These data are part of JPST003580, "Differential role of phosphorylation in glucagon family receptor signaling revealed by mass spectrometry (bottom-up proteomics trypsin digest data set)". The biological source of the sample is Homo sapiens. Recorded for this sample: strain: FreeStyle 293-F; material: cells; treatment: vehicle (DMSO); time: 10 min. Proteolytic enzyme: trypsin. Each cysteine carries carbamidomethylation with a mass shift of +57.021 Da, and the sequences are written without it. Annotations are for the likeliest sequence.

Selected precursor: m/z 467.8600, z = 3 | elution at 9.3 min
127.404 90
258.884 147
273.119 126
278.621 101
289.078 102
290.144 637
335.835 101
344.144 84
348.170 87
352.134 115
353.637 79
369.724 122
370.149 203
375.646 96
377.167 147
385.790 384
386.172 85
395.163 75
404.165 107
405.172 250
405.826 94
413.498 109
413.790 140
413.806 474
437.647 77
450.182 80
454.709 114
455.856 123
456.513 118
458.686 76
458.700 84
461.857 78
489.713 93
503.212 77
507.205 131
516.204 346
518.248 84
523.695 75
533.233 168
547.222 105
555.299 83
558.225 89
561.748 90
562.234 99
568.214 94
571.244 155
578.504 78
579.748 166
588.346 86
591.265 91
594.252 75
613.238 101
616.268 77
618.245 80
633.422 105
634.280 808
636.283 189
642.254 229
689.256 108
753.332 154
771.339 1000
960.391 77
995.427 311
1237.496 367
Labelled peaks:
290.144,y2 +DR
405.172,y3 +D
533.233,y4 +Q
634.280,y5 +T
771.339,y6 +H
386.172,y6^2
454.709,y7^2 +H
995.427,y8 +S
579.748,y9^2 +Y
273.119,y2-NH3
516.204,y4-NH3
616.268,y5-H2O
753.332,y6-H2O
377.167,y6-H2O^2
489.713,y8-NH3^2
571.244,y9-NH3^2
613.238,b5-H2O
375.646,b6-H2O^2
461.857,precursor-H2O^3
What it could be: {"ENYSHHTQDDR": 0.99}
Modifications: none
Calculated mass: 1400.5705 Da
Mass error: -8.8 ppm
Matched intensity: 47%
Backbone bonds with an ion: 8 of 10
Organism: Homo sapiens